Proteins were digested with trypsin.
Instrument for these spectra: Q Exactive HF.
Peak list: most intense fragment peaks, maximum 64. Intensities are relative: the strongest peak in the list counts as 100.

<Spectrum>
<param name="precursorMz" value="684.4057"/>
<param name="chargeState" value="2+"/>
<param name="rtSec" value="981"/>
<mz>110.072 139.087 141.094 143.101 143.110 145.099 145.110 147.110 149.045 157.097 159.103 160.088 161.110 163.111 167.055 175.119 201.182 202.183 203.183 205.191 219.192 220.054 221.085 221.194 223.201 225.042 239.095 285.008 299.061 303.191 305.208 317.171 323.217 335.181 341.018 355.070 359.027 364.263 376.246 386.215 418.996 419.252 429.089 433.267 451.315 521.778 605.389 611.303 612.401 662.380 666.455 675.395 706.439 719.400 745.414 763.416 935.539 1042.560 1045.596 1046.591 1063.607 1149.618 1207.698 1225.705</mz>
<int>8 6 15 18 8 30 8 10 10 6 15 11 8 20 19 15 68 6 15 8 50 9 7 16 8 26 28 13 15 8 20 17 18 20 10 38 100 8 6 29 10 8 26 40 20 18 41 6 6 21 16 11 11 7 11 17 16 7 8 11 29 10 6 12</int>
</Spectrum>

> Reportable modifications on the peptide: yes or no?
Yes. To be listed: an iTRAQ 8-plex tag on the N-terminus and an iTRAQ 8-plex tag on K7.

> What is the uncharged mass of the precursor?
Using (m/z − 1.00728) × 2, the mass is 1366.797 Da.

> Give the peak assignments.
451.315: y1 +K[+304.2054] | 605.389: y3 +PG | 706.439: y4 +T | 935.539: y6 +TQ | 433.267: b1 +[+304.2054]-Q | 662.380: b3 +TQ | 763.416: b4 +T | 745.414: b4-H2O | 675.395: p-H2O 2+ | 305.208: tag ion

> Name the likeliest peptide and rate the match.
[+304.2054]-QTQTPGK[+304.2054], very likely, 90%

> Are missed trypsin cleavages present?
Zero missed sites.

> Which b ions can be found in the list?
b1, b3 and b4.

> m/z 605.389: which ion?
m/z 605.389 corresponds to y3, i.e. the last 3 residues (PGK), charge 1+.